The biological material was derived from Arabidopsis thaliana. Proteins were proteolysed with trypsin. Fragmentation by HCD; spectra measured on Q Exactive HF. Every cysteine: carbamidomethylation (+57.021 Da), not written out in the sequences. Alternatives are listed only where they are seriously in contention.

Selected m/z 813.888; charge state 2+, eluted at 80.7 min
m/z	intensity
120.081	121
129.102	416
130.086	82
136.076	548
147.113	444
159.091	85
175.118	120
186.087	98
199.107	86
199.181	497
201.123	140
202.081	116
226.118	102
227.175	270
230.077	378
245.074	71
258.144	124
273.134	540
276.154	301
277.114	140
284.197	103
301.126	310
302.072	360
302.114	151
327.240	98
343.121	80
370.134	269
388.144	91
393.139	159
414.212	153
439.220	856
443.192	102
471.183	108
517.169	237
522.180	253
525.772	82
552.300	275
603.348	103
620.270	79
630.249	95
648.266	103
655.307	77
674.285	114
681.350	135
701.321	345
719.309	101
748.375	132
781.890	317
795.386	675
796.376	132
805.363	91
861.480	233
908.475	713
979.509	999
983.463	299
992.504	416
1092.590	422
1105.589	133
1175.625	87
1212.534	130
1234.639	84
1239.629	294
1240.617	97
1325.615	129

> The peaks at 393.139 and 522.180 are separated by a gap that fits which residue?
The separation is 129.041, consistent with glutamate (E) at residue mass 129.043.

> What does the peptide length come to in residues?
14 residues in total.

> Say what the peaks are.
147.11 -> y1 | 748.38 -> y7 | 992.50 -> y9 | 1105.59 -> y10 | 1234.64 -> y11 | 230.08 -> b2 | 393.14 -> b3 | 522.18 -> b4 | 129.10 -> y1-H2O | 130.09 -> y1-NH3 | 202.08 -> a2 | 805.36 -> precursor-NH3++ | 388.14 -> internal-DNAS | 136.08 -> immonium Y

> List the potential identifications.
NDYEIMLDNASTIK (0.99)

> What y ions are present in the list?
y1, y7, y9, y10 and y11.

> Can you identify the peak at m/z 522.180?
The peak at m/z 522.180 is b4: the first 4 residues (NDYE), charge 1+.

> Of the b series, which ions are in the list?
b2, b3 and b4.

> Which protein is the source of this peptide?
Replication protein A 70 kDa DNA-binding subunit E (RPA1E, F4JSG3), residues 319 to 332; it is shared, with other genes numbering 3.